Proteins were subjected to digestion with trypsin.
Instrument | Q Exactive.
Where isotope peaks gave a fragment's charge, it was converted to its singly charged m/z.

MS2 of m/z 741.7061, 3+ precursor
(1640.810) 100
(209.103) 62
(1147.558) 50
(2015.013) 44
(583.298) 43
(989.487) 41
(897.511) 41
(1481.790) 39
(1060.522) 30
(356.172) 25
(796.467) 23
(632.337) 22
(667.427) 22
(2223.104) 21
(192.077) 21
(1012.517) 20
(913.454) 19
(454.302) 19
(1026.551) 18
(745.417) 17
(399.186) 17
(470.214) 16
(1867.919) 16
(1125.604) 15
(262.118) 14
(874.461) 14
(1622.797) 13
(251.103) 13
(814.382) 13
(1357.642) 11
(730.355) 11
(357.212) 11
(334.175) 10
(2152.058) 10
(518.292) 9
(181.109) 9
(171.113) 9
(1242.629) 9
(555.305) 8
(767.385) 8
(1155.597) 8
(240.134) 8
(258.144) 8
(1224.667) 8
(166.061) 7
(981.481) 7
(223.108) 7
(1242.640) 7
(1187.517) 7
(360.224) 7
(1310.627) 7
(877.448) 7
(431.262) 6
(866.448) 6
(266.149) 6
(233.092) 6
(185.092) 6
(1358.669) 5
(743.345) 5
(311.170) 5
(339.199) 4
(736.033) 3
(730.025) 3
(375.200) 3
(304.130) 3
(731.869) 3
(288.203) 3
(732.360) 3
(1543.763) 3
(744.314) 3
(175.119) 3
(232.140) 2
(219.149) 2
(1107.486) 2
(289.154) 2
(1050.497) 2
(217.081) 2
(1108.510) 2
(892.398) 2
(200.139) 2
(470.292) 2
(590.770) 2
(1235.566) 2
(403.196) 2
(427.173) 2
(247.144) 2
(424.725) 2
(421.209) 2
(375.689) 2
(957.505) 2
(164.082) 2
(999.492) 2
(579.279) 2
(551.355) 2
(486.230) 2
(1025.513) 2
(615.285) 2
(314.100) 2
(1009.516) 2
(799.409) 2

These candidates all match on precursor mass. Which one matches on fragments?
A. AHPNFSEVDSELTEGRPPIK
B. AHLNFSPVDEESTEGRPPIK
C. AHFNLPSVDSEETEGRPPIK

Option C, AHFNLPSVDSEETEGRPPIK.

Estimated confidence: 0.99
Peak assignments: y4 at 454.302, y6 +GR at 667.427, y7 +E at 796.467, y8 +T at 897.511, y9 +E at 1026.551, y10 +E at 1155.597, y11 +S at 1242.629, y12 +D at 1357.642, y14 +SV at 1543.763, y15 +P at 1640.810, y16 2+ +L at 877.448, y17 +N at 1867.919, y18 +F at 2015.013, y19 +H at 2152.058, b2 +AH at 209.103, b3 +F at 356.172, b4 +N at 470.214, b5 +L at 583.298, b7 +PS at 767.385, b8 +V at 866.448, b9 +D at 981.481, y9-NH3 at 1009.516, y15-H2O at 1622.797, y18-NH3 2+ at 999.492, b8-H2O 2+ at 424.725, b10-H2O at 1050.497, b11-NH3 2+ at 590.770, a2 at 181.109, a5 at 555.305, prec-NH3 3+ at 736.033, prec at 2223.104, int(PS) at 185.092, int(SE) at 217.081, int(FN) at 262.118, int(FNL) at 375.200, int(PSVD) at 399.186